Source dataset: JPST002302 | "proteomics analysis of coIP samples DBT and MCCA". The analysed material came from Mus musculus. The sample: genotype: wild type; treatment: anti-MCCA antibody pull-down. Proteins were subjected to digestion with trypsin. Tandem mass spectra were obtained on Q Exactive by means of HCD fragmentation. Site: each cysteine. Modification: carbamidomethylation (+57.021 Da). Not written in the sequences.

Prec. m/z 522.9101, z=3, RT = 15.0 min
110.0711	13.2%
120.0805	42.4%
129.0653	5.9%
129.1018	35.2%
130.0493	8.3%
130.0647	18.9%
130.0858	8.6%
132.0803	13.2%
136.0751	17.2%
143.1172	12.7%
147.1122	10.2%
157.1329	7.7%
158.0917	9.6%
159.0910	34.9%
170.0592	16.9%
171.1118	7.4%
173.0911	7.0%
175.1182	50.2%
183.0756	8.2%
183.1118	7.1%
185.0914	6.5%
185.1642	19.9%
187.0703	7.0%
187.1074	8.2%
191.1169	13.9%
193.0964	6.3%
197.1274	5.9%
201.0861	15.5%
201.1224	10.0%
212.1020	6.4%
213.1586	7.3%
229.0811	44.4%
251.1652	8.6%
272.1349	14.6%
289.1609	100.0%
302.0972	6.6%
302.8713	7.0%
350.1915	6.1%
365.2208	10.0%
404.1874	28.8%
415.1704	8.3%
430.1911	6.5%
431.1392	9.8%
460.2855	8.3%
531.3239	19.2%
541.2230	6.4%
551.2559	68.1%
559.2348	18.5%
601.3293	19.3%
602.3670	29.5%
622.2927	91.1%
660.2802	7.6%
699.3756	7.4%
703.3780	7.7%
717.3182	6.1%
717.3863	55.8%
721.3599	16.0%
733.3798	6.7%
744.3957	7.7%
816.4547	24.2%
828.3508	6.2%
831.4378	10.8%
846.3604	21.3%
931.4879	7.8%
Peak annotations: 175.1182 y1, 289.1609 y2, 404.1874 y3, 551.2559 y4, 622.2927 y5, 721.3599 y6, 717.3182 b6, 846.3604 b7, 158.0917 y1-NH3, 272.1349 y2-NH3, 828.3508 b7-H2O, 415.1704 b7-NH3(2+), 143.1172 internal VA-CO, 171.1118 internal VA, 187.0703 internal GE, 302.0972 internal N[Deamidated]GE, 430.1911 internal KN[Deamidated]GE, 431.1392 internal N[Deamidated]GEE, 120.0805 F immonium, 159.0910 W immonium
Candidate peptides:
#1 WTKN[Deamidated]GEEVAFDNR	95%
Monoisotopic mass: 1565.7110 Da
Residues the ladder does not order: W1-E6